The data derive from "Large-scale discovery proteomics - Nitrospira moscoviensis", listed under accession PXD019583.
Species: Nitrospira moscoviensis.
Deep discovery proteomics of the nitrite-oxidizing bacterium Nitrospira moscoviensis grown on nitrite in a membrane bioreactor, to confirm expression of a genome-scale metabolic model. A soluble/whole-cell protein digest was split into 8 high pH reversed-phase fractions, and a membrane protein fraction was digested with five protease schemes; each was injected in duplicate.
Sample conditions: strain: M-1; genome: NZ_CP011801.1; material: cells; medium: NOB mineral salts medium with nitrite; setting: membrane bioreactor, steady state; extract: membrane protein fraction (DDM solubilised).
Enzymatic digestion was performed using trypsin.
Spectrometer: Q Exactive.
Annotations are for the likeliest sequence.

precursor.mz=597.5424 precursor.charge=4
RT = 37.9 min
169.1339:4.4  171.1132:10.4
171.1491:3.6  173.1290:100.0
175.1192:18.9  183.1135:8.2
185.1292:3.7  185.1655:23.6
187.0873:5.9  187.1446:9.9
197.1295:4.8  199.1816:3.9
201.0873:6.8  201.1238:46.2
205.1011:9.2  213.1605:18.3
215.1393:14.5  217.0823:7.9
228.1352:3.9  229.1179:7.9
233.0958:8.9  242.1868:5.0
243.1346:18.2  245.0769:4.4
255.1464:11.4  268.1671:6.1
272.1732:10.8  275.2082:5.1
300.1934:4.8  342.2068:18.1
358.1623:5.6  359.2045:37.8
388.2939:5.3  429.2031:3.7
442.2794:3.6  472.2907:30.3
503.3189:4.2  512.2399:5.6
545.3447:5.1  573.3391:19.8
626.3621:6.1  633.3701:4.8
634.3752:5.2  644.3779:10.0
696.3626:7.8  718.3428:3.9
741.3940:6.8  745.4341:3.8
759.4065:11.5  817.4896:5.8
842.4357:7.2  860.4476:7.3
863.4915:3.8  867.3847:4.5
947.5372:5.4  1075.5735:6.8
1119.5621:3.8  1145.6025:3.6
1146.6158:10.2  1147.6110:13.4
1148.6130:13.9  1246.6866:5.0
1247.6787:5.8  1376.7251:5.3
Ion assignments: y_3 359.2045, y_4 472.2907, y_5 573.3391, y_1 175.1192, y_7 759.4065, y_2-NH3 255.1464, y_2 272.1732, y_6 644.3779, a_2 205.1011, b_2 233.0958, y_8 860.4476, y_8-H2O 842.4357, y_7-H2O 741.3940, y_6-H2O 626.3621, b_7 867.3847, y_4-NH3^2+ 228.1352, y_19-H2O^2+ 1119.5621
Candidate peptides:
  MTDYDKLTMEIWTDATISPR (good, 90%)
Error: +9.2 ppm; Intensity explained: 30%; Bond coverage: 10 of 19; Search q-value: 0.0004; Protein match: DNA-directed RNA polymerase subunit alpha (rpoA, A0A0K2G9L2); Organism: Nitrospira moscoviensis; Neutral mass: 2386.140 Da
Looks chimeric with: TVVLEVAEEALEDLKK (3+, m/z 596.01): b_2 201.1238, y_2 275.2082, b_3 300.1934, y_3 388.2939, y_4 503.3189, y_10 1145.6025